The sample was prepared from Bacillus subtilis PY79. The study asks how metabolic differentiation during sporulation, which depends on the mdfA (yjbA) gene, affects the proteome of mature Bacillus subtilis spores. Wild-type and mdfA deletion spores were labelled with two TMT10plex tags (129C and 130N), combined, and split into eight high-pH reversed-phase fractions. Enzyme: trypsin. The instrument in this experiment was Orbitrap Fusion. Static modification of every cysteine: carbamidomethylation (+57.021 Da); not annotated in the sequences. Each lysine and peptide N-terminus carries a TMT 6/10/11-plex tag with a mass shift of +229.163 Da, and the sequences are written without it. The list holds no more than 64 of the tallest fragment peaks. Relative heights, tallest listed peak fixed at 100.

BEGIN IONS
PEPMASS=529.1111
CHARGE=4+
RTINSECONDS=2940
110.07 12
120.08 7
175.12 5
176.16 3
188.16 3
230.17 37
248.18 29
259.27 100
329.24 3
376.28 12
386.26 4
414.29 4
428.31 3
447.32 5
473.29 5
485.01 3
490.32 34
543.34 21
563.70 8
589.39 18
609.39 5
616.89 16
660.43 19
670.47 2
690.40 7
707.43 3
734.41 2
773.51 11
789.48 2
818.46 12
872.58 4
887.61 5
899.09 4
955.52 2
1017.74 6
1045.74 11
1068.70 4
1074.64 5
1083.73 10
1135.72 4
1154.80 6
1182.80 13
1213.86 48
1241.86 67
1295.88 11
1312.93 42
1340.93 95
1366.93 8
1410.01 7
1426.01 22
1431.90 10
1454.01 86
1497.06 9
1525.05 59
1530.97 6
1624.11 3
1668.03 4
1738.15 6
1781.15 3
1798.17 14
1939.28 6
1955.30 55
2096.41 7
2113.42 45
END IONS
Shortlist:
* TKKPVVLAVNK (0.99)
Modifications: only the fixed ones; Formula: C87[13C]16H181N19[15N]4O22; Intensity explained: 60%; Cleavages seen: 7 of 10; Protein match: GTPase Der (der, P50743); Species: Bacillus subtilis; Observed mass: 2112.415 Da
Identified fragments: 376.28 y1, 490.32 y2, 589.39 y3, 660.43 y4, 773.51 y5, 872.58 y6, 1068.70 y8, 1045.74 b3, 1241.86 b5, 1340.93 b6, 1454.01 b7, 1525.05 b8, 1624.11 b9, 1738.15 b10, 473.29 y2-NH3, 670.47 b2-H2O, 1017.74 a3, 1213.86 a5, 1312.93 a6, 1426.01 a7, 1497.06 a8, 2113.42 prec, 230.17 whole tag